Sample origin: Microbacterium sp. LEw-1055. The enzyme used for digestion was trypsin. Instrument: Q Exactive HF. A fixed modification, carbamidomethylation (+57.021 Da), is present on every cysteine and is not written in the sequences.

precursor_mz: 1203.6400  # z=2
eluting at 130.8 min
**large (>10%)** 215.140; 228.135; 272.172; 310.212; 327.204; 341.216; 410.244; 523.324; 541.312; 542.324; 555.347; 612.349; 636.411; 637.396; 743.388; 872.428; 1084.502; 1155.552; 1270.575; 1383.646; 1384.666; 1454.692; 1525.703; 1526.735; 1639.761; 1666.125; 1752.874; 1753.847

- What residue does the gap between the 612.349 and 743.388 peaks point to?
  The observed gap, 131.039, agrees with the residue mass of methionine (M), 131.040.

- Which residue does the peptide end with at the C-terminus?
  R = arginine.

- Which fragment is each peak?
  272.172 y2 +PR, 541.312 y5 +PTA, 612.349 y6 +A, 743.388 y7 +M, 872.428 y8 +E, 1084.502 y10 +PD, 1155.552 y11 +A, 1270.575 y12 +D, 1383.646 y13 +I, 1454.692 y14 +A, 1525.703 y15 +A, 1639.761 y16 +N, 1752.874 y17 +L, 215.140 b2 +LT, 555.347 b5 +ILN, 310.212 b3-H2O, 636.411 b6-H2O, 637.396 b6-NH3, 228.135 LN internal, 327.204 LNV internal, 341.216 ILN internal

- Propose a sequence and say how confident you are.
  LTILNVLNAAIDAPDEMAPTAPR [0.99]

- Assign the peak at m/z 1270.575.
  m/z 1270.575 is assigned as y12, that is, the last 12 residues (DAPDEMAPTAPR), charge 1+.